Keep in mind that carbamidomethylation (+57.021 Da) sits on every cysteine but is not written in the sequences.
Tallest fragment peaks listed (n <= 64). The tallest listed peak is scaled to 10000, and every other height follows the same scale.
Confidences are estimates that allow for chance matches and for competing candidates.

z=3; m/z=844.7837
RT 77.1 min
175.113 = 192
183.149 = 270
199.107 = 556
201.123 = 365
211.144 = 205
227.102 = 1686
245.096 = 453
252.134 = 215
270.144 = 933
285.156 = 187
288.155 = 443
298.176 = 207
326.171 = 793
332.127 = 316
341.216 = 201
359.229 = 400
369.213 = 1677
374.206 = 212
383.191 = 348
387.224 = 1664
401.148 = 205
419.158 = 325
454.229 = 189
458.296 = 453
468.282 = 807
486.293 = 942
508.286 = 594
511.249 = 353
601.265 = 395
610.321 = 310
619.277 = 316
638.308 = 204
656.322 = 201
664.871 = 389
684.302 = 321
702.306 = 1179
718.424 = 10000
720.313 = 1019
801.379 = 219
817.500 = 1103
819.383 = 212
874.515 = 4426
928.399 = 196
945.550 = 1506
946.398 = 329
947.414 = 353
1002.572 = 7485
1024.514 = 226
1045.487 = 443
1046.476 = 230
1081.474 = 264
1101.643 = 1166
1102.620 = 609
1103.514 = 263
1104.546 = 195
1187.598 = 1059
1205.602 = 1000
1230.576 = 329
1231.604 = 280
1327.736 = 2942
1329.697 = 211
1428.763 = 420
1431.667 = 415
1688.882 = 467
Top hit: VTSVVPM(ox)SSSLTPEVGAGVPIYVAR
Assignment confidence: 0.99
PTMs: oxidation on M7
Explained intensity: 81%
Backbone bonds with an ion: 12 of 24
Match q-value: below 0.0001
Protein's organism: Sordaria macrospora
Neutral mass: 2531.329 Da
Ions assigned: 718.424 [y6] | 1002.572 [y10] | 874.515 [y8] | 1327.736 [y13] | 227.102 [internal PE] | 369.213 [b4-H2O] | 387.224 [b4] | 945.550 [y9] | 1101.643 [y11] | 817.500 [y7] | 1187.598 [b12-H2O] | 1205.602 [b12] | 486.293 [b5] | 270.144 [b3-H2O] | 468.282 [b5-H2O] | 326.171 [internal PEV] | 508.286 [y4] | 199.107 [internal TP] | 245.096 [internal PM(ox)] | 458.296 [a5] | 288.155 [b3] | 359.229 [a4] | 201.123 [b2] | 511.249 [internal PEVGAG] | 383.191 [internal PEVG] | 419.158 [internal PM(ox)SS] | 332.127 [internal PM(ox)S] | 619.277 [internal PM(ox)SSSL] | 183.149 [internal PI-CO] | 374.206 [internal PIY] | 211.144 [internal PI] | 454.229 [internal PEVGA] | 285.156 [internal VGAG]

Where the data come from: The biological source of the sample is Sordaria macrospora. Recorded for this sample: strain: R19027 (wild type); genotype: wild type; genome: PRJNA391581; material: mycelium; time: 7 days; medium: BMM liquid medium; method: trypsin digestion, pH 8. The digesting enzyme was trypsin.